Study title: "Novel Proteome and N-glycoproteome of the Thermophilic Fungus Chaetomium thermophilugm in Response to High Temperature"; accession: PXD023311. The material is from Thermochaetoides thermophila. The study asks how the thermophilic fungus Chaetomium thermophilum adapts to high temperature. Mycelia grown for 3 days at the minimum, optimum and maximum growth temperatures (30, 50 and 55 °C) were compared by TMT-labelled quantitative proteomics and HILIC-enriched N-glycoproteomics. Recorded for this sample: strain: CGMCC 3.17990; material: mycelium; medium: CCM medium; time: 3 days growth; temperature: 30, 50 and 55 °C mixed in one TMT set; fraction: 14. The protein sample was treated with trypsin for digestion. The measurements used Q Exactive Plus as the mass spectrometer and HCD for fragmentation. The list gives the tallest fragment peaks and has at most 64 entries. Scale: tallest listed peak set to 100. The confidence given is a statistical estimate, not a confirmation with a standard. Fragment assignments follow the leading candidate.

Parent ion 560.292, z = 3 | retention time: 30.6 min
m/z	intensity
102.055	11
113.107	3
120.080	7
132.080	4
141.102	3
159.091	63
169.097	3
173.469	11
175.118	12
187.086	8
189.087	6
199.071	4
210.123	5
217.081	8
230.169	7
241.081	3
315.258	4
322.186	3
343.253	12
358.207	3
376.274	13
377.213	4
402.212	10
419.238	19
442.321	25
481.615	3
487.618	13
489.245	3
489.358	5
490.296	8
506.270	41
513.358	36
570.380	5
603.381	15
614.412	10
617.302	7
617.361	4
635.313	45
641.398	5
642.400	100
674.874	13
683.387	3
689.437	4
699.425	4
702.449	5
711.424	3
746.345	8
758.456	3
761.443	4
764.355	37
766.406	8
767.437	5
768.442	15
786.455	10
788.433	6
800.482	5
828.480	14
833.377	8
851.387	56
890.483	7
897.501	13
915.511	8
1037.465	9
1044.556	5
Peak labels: 175.118: y1 +R, 322.186: y2 +F, 419.238: y3 +P, 210.123: y3++, 506.270: y4 +S, 635.313: y5 +E, 764.355: y6 +E, 851.387: y7 +S, 1037.465: y8 +W, 343.253: b1 +(+229.16)-L, 442.321: b2 +V, 513.358: b3 +A, 642.400: b4 +E, 828.480: b5 +W, 915.511: b6 +S, 1044.556: b7 +E, 402.212: y3-NH3, 489.245: y4-NH3, 617.302: y5-H2O, 746.345: y6-H2O, 833.377: y7-H2O, 897.501: b6-H2O, 315.258: a1, 800.482: a5, 189.087: int(SE-CO), 199.071: int(SE-H2O), 217.081: int(SE), 102.055: Imm-E, 120.080: Imm-F, 159.091: Imm-W, 230.169: tag ion
Shortlist: {"(+229.16)-LVAEWSEESPFR": "99%"}
Chemical formula: C74[13C]4H116N17[15N]O23 | Theoretical neutral mass: 1677.8565 Da | Explained intensity: 74% | Cleavages seen: 11 of 11 | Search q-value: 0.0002 | Species: Chaetomium thermophilum